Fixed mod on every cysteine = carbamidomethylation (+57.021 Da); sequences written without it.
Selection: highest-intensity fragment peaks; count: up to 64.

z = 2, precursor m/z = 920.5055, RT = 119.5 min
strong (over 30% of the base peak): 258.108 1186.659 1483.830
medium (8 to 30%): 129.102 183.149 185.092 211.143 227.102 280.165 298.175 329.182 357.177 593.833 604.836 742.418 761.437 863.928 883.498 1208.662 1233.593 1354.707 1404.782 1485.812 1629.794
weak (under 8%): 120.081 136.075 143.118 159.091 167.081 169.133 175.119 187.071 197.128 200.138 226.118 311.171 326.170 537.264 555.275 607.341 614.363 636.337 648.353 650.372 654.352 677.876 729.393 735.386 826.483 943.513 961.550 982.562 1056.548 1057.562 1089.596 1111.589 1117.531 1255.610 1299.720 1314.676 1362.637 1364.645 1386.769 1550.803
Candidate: ADAVPSLPQSILMQTIR
Estimated confidence: almost certain, 99%
Modified residues: none; Elemental formula: C80H138N22O25S; Error: +2.2 ppm; Cleavages seen: 11 of 16; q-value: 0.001; Neutral mass: 1838.996 Da; Residues the ladder does not order: A1-D2, S10-I11, M13-I16
Matched peaks:
175.119 → y1
648.353 → y5
761.437 → y6
961.550 → y8
1089.596 → y9
1186.659 → y10
593.833 → y10++
650.372 → y11++
1386.769 → y12
1483.830 → y13
742.418 → y13++
187.071 → b2
258.108 → b3
357.177 → b4
654.352 → b7
636.337 → b7-H2O
329.182 → a4
167.081 → int. PS-H2O
169.133 → int. VP-CO
183.149 → int. LP-CO
185.092 → int. PS
197.128 → int. VP
211.143 → int. LP
226.118 → int. PQ
280.165 → int. PSL-H2O
298.175 → int. PSL
Further peaks fit a co-eluting peptide: AKPEVGLWMENVPVPEVGPNDVLIR/3 at m/z 920.16, with b2 200.138, y7 826.483, y8 883.498, y9 982.562, y11 1208.662, b11 1255.610, y13 1404.782, b14 1550.803

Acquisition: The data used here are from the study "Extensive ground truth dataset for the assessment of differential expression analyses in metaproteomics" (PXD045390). The protein sample was treated with trypsin for digestion. Spectra were acquired by HCD fragmentation; the instrument was Orbitrap Exploris 480.